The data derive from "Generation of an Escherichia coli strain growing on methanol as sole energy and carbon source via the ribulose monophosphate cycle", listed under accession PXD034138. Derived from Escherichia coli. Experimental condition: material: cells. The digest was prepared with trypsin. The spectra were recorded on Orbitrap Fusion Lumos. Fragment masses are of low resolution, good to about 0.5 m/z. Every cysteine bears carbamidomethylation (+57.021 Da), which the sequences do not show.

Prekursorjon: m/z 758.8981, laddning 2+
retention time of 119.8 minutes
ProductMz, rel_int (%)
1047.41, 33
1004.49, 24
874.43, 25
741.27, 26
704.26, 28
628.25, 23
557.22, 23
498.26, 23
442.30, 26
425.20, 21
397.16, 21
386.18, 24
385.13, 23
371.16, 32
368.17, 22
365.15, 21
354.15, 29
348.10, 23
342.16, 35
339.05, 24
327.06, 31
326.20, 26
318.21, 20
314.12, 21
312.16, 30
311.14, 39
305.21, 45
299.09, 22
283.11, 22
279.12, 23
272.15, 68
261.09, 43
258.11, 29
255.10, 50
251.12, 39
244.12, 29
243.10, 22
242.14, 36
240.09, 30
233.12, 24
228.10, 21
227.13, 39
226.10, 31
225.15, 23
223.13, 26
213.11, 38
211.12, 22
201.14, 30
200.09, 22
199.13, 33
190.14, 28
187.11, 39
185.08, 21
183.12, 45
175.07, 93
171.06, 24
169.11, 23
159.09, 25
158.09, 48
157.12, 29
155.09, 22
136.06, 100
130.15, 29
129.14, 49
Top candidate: RDVVSFLGASYFR, firm
Formula: C70H105N19O19; Precursor mass error: -1.2 ppm; Backbone bonds with an ion: 7 of 12; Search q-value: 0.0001; Organism: Escherichia coli; Observed mass: 1515.782 Da
Fragment annotation: a1 at 129.14 | imm(Y) at 136.06 | y1-H2O at 157.12 | y1 at 175.07 | a2 at 244.12 | b2-NH3 at 255.10 | b2 at 272.15 | b3-NH3 at 354.15 | b3 at 371.16 | a4 at 442.30 | b5 at 557.22 | b6 at 704.26 | b8 at 874.43 | y9 at 1047.41